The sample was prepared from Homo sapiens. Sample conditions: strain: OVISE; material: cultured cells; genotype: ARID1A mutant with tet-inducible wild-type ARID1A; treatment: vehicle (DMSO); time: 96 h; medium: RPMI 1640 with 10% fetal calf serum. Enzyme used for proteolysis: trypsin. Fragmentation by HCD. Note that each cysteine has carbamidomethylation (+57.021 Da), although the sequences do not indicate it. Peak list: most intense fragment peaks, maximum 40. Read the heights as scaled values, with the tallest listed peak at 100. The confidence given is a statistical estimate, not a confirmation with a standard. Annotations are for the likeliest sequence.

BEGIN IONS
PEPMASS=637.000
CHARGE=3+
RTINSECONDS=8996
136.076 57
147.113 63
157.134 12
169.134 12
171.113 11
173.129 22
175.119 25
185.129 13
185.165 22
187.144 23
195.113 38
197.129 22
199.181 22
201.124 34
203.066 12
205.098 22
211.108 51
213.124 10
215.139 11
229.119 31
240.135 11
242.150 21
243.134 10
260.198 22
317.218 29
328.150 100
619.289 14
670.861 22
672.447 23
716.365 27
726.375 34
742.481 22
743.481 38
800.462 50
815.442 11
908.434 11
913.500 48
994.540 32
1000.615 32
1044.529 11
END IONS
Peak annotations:
147.11,y(1)
185.13,a(2)
195.11,b(2)-H2O
213.12,b(2)
242.15,LAG internal
260.20,y(2)
317.22,y(3)
328.15,b(3)
670.86,y(14)^2
726.38,y(15)-NH3^2
800.46,y(9)
994.54,y(11)
Plausible peptides:
1. (+42.01)-IGDLQAFQGHGAGNLAGLK 90%
Theoretical neutral mass: 1907.9854 Da
Protein match: Amino acid transporter heavy chain SLC3A2 (SLC3A2, P08195)
Position in protein: 227-245
Protein's organism: Homo sapiens
Residues whose order the peaks leave open: I1-G2, L4-Q5, A6-Q8, G9-H10, G11-A16